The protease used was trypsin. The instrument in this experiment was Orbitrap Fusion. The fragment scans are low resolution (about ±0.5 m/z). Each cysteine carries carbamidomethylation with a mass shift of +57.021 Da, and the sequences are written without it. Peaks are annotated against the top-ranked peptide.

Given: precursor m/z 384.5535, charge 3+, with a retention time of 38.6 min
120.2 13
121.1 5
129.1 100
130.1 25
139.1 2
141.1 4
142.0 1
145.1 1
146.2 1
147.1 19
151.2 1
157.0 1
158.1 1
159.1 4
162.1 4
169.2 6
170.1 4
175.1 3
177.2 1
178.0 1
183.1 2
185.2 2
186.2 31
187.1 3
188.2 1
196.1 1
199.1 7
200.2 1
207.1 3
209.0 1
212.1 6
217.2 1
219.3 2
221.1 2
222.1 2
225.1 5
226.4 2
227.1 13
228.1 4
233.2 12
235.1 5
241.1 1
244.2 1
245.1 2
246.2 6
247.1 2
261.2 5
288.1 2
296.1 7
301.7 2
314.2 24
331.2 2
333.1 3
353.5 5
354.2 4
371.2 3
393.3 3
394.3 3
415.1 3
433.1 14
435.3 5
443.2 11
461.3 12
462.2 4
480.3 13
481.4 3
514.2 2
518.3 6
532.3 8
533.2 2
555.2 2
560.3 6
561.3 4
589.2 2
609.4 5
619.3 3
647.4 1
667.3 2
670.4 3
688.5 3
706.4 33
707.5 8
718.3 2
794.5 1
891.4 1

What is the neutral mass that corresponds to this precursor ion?
1150.639 Da, the result of (m/z minus 1.00728) times 3.

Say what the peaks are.
147.1 y1 +K
246.2 y2 +V
393.3 y3 +F
480.3 y4 +S
609.4 y5 +E
706.4 y6 +P
261.2 b2 +LF
129.1 y1-H2O
233.2 a2
120.2 imm F
481.4 y4 isotope
707.5 y6 isotope

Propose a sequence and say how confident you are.
LFGKPESFVK
Probability: 99%

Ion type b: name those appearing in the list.
b2.